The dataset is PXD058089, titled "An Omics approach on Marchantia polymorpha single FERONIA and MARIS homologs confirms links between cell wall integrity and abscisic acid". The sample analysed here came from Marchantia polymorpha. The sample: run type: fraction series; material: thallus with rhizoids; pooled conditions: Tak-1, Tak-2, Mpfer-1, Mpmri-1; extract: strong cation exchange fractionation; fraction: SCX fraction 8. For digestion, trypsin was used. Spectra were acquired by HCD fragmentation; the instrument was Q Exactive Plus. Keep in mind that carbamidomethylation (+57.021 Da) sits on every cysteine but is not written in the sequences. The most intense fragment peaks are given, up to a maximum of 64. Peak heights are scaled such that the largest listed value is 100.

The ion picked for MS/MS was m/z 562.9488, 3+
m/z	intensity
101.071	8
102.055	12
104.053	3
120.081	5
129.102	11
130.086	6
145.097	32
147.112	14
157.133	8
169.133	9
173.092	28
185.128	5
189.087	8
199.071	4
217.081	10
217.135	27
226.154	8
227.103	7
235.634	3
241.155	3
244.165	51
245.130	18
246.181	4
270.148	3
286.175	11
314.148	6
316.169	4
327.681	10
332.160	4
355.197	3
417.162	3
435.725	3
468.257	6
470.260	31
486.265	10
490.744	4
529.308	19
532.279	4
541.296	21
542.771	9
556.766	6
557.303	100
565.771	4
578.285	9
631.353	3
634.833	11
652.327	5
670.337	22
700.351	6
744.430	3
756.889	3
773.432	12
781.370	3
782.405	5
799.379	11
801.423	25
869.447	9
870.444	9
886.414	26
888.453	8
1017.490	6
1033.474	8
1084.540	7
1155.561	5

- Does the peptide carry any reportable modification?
  No, none.

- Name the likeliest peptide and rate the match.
  RLESAPFSEEAPEPK
Estimated confidence: 0.99
Alternative assignments: none close

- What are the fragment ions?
  557.303 -> b5+, 244.165 -> y2+, 470.260 -> y4+, 886.414 -> y8+, 801.423 -> b7+, 670.337 -> y6+, 541.296 -> y5+, 529.308 -> a5+, 147.112 -> y1+, 773.432 -> a7+, 102.055 -> Imm-E, 129.102 -> y1-H2O+, 799.379 -> y7+, 217.081 -> internal-ES, 486.265 -> b4+, 327.681 -> b6++, 870.444 -> b8-H2O+, 1033.474 -> y9+, 226.154 -> y2-H2O+, 888.453 -> b8+, 189.087 -> internal-ES-CO, 227.103 -> internal-PE, 314.148 -> internal-PFS-H2O, 1017.490 -> b9+, 130.086 -> y1-NH3+, 468.257 -> b4-H2O+, 556.766 -> y10-H2O++, 652.327 -> y6-H2O+, 120.081 -> Imm-F, 565.771 -> y10++, 199.071 -> internal-ES-H2O, 332.160 -> internal-PFS, 417.162 -> internal-SEEA, 355.197 -> y3-H2O+, 435.725 -> b8-H2O++, 235.634 -> y4++, 781.370 -> y7-H2O+, 270.148 -> b5-H2O++